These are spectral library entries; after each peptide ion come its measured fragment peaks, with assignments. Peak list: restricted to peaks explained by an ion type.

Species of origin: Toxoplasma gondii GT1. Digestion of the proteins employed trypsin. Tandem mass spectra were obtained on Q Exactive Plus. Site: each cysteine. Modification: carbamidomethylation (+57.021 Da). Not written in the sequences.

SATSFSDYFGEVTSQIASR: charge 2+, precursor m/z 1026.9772
* (262.152, 10%) = y2
* (311.135, 15%) = internal YF
* (329.142, 13%) = b4-H2O
* (333.189, 10%) = y3
* (476.214, 13%) = b5-H2O
* (661.361, 12%) = y6
* (762.411, 34%) = y7
* (861.482, 39%) = y8
* (990.504, 17%) = y9
* (1047.534, 100%) = y10
* (1194.607, 78%) = y11
* (1357.665, 52%) = y12
* (1472.681, 13%) = y13
* (1559.724, 56%) = y14
* (1706.793, 15%) = y15
Assignment confidence: 0.99

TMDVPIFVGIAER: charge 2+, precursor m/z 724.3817
* (102.055, 2%) = Imm-E
* (120.081, 21%) = Imm-F
* (129.102, 8%) = internal VG-CO
* (157.097, 13%) = internal VG
* (169.133, 2%) = internal VP-CO
* (175.119, 11%) = y1
* (183.149, 9%) = internal PI-CO
* (197.128, 3%) = internal VP
* (205.100, 33%) = a2
* (211.145, 3%) = internal PI
* (233.095, 19%) = b2
* (233.165, 4%) = internal IF-CO
* (247.074, 2%) = internal MD
* (261.158, 3%) = internal IF
* (348.122, 74%) = b3
* (358.211, 6%) = internal PIF
* (419.193, 8%) = a4
* (447.188, 3%) = b4
* (545.303, 10%) = y5
* (644.369, 8%) = y6
* (791.439, 19%) = y7
* (904.520, 3%) = y8
* (1001.576, 100%) = y9
* (1215.658, 16%) = y11
Assignment confidence: 0.99

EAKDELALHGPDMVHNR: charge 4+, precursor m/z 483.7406
* (173.092, 15%) = a2
* (175.119, 62%) = y1
* (213.614, 29%) = y3 2+
* (270.109, 15%) = internal GPD
* (289.160, 28%) = y2
* (322.187, 22%) = internal ALH
* (354.835, 42%) = y9 3+
* (426.222, 100%) = y3
* (434.706, 13%) = y7 2+
* (463.218, 51%) = y8 2+
* (479.241, 15%) = parent-H2O 4+
* (479.488, 17%) = parent-NH3 4+
* (525.294, 29%) = y4
* (531.748, 55%) = y9 2+
* (629.807, 37%) = b12-H2O 2+
* (656.335, 20%) = y5
* (739.364, 15%) = b7-H2O
* (868.424, 23%) = y7
* (925.426, 33%) = y8
Assignment confidence: 0.99

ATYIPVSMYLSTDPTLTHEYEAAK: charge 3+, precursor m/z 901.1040
* (197.128, 10%) = internal PV
* (218.149, 3%) = y2
* (249.159, 19%) = internal YI-CO
* (266.149, 6%) = internal PVS-H2O
* (277.154, 3%) = internal YI
* (284.160, 18%) = internal PVS
* (289.185, 6%) = y3
* (295.110, 4%) = internal MY
* (318.144, 100%) = b3-H2O
* (336.154, 31%) = b3
* (382.141, 11%) = internal SMY
* (415.198, 9%) = y7-H2O 2+
* (421.244, 13%) = a4
* (449.240, 6%) = b4
* (495.226, 7%) = internal SMYL
* (578.263, 14%) = internal PVSMY
* (581.291, 6%) = y5
* (630.320, 11%) = y11 2+
* (691.347, 9%) = internal PVSMYL
* (710.327, 6%) = y6
* (781.872, 5%) = y14 2+
* (838.409, 6%) = y15 2+
* (847.395, 8%) = y7
* (919.949, 6%) = y16 2+
* (948.439, 12%) = y8
* (976.449, 3%) = y17-H2O 2+
* (985.467, 3%) = y17 2+
* (1028.975, 10%) = y18 2+
* (1061.525, 4%) = y9
* (1118.038, 3%) = y20-H2O 2+
* (1127.037, 22%) = y20 2+
* (1241.613, 4%) = y11-H2O
* (1259.623, 58%) = y11
* (1374.641, 10%) = y12
* (1475.698, 9%) = y13
* (1544.713, 3%) = y14-H2O
* (1562.728, 28%) = y14
* (1675.828, 11%) = y15
* (1838.859, 7%) = y16
Assignment confidence: 0.99